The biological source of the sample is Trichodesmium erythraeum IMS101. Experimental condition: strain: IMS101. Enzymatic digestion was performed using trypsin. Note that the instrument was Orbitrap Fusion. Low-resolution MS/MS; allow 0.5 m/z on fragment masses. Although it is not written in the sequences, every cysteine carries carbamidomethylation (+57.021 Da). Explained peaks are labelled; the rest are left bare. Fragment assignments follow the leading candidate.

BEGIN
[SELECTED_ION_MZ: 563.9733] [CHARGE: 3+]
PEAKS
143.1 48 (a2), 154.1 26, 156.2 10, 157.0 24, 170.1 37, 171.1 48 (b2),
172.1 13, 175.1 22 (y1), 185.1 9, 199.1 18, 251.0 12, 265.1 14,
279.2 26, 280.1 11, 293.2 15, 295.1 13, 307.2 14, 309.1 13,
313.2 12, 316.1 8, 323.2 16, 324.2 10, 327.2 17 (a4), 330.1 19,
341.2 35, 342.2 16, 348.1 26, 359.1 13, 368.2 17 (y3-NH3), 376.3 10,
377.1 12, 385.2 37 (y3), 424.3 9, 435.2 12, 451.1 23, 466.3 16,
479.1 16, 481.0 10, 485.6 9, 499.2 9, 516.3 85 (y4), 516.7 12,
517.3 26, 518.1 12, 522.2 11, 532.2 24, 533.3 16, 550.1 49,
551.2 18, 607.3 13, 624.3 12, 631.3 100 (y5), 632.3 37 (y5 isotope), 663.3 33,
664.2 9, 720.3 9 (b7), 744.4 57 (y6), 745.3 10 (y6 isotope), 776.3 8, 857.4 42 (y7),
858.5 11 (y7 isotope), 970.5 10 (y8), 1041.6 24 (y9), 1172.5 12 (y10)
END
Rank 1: GIPSYMAILLDMPLR
Assignment confidence: 99%
Modifications: none; Molecular formula: C77H128N18O20S2; Monoisotopic mass: 1688.8994 Da; Backbone bonds with an ion: 10 of 14; Taxon: Trichodesmium erythraeum; Order not shown by the fragments: G1-I2, P3-Y5, P13-L14